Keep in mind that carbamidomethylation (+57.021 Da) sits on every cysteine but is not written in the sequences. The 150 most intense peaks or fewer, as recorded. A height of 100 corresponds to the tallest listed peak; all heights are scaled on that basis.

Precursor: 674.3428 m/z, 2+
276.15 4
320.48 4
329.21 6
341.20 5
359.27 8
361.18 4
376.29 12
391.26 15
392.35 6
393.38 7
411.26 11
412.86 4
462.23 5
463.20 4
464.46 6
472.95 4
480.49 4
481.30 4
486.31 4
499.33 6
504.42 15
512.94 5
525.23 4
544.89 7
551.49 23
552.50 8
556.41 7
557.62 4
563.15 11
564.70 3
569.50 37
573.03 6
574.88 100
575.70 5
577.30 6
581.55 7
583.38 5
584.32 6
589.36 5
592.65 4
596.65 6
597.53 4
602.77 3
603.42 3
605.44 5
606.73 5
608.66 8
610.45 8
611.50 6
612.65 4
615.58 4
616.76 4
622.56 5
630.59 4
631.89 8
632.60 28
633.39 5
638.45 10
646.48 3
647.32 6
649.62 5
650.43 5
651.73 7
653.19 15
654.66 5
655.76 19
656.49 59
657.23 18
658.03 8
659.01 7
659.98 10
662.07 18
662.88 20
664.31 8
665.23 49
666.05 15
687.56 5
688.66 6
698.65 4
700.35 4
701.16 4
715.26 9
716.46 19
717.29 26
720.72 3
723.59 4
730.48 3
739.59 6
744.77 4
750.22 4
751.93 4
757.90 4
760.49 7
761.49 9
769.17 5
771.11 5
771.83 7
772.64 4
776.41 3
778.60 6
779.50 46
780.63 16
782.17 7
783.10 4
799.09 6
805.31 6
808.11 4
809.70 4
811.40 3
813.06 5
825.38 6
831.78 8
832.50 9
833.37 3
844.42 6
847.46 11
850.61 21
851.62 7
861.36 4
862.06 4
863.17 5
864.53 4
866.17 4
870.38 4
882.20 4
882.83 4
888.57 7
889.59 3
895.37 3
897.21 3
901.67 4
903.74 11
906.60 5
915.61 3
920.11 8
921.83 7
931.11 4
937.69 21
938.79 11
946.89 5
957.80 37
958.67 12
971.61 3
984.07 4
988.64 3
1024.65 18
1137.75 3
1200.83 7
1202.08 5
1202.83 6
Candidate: (pyro)-QVLSSAFQIDEK, probability 99%
PTMs: cyclisation to pyroglutamate on the N-terminus
Calculated monoisotopic mass: 1346.6718 Da
Precursor error: -0.6 ppm
Explained intensity: 32%
Bonds covered: 8 of 11
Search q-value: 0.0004
Source protein: Cupin type-1 domain-containing protein (SELMODRAFT_159799, D8SZZ4)
Position in protein: 370-381
Protein's organism: Selaginella moellendorffii
Measured neutral mass: 1346.671 Da
Residues whose order the peaks leave open: Q1-V2, D10-K12
Interpreted peaks:
y3+ 391.26
b4-H2O+ 393.38
b4+ 411.26
b5-H2O+ 480.49
b5-NH3+ 481.30
y4+ 504.42
b6-H2O+ 551.49
b6-H2O+ 13C 552.50
b6+ or y10++ 569.50
y5+ 632.60
precursor-H2O++ 665.23
b7+ 716.46
y6-H2O+ 761.49
y6+ 779.50
y6+ 13C 780.63
y7-H2O+ 832.50
y7-H2O+ 13C 833.37
y7+ 850.61
y7+ 13C 851.62
y8+ 937.69
y8+ 13C 938.79
b9+ 957.80
b9+ 13C 958.67
y9+ 1024.65
y10+ 1137.75

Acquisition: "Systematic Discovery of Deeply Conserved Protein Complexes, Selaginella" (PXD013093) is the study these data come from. Sample origin: Selaginella moellendorffii. Sample conditions: run type: fraction series; material: green tissue; extract: native protein extract, size exclusion chromatography; fraction: SEC fraction 33. Digestion: trypsin. Measured on Orbitrap Fusion Lumos. The fragment scans are low resolution (about ±0.5 m/z).